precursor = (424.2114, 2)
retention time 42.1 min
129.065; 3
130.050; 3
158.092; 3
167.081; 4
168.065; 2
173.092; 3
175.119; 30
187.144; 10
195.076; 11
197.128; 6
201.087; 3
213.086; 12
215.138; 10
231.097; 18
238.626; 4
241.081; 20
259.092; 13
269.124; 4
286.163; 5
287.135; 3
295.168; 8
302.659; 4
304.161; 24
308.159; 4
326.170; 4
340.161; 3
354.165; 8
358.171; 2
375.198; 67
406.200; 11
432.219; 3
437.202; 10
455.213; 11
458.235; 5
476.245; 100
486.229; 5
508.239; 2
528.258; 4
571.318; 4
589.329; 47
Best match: EELTAER
P(correct): 0.99
PTMs: none
Monoisotopic mass: 846.4083 Da
Bonds covered: 5 of 6
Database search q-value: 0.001
Taxon: Homo sapiens
Termini: one end was not made by the enzyme
Explained peaks:
129.065; 3 n/a
130.050; 3 n/a
158.092; 3 y_1-NH3
167.081; 4 n/a
168.065; 2 n/a
173.092; 3 int TA
175.119; 30 y_1
187.144; 10 int LT-CO
195.076; 11 n/a
197.128; 6 int LT-H2O
201.087; 3 int AE
213.086; 12 n/a
215.138; 10 int LT
231.097; 18 a_2
238.626; 4 y_4 2+
241.081; 20 b_2-H2O
259.092; 13 b_2
269.124; 4 n/a
286.163; 5 y_5-H2O 2+
287.135; 3 y_2-NH3
295.168; 8 y_5 2+
302.659; 4 n/a
304.161; 24 y_2
308.159; 4 n/a
326.170; 4 n/a
340.161; 3 n/a
354.165; 8 b_3-H2O
358.171; 2 y_3-NH3
375.198; 67 y_3
406.200; 11 n/a
432.219; 3 n/a
437.202; 10 n/a
455.213; 11 b_4-H2O
458.235; 5 y_4-H2O
476.245; 100 y_4
486.229; 5 n/a
508.239; 2 n/a
528.258; 4 n/a
571.318; 4 y_5-H2O
589.329; 47 y_5

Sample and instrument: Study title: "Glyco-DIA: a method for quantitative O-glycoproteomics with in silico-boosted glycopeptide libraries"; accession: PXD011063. The sample material stems from Homo sapiens. Conditions of this sample: material: serum; depletion: top 12 abundant proteins depleted; extract: Jacalin lectin enrichment (T/Tn glycopeptides), high-pH fractionated. Protease: trypsin. Mass spectrometer: Orbitrap Fusion. Fragmentation method: HCD.